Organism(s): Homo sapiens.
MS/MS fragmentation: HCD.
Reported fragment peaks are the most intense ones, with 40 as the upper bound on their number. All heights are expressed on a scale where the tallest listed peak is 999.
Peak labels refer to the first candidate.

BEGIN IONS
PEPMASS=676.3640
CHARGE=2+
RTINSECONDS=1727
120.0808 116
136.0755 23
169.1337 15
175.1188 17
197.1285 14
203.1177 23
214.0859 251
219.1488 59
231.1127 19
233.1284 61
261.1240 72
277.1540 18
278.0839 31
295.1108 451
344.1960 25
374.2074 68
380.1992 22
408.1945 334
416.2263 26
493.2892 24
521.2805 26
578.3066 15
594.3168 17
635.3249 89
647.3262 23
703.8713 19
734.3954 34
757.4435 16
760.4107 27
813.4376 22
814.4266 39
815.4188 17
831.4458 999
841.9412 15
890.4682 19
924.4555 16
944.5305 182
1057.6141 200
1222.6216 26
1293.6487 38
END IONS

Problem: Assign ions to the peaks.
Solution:
m/z 175.1188: y1
m/z 578.3066: y5
m/z 635.3249: y6
m/z 734.3954: y7
m/z 831.4458: y8
m/z 416.2263: y8 2+
m/z 944.5305: y9
m/z 1057.6141: y10
m/z 295.1108: b2
m/z 408.1945: b3
m/z 521.2805: b4
m/z 814.4266: y8-NH3
m/z 594.3168: y11-NH3 2+
m/z 231.1127: b2-CH4SO
m/z 344.1960: b3-CH4SO
m/z 380.1992: a3
m/z 169.1337: internal PV-CO
m/z 197.1285: internal PV
m/z 261.1240: internal M(+15.99)I
m/z 374.2074: internal M(+15.99)IL
m/z 120.0808: imm F

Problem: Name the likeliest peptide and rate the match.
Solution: FM(+15.99)ILPVGAANFR
Confidence in the match: 99%

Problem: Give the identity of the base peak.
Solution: Identity of m/z 831.4458: y8 - the last 8 residues (PVGAANFR), charge 1+.

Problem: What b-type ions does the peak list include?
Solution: b2, b3 and b4.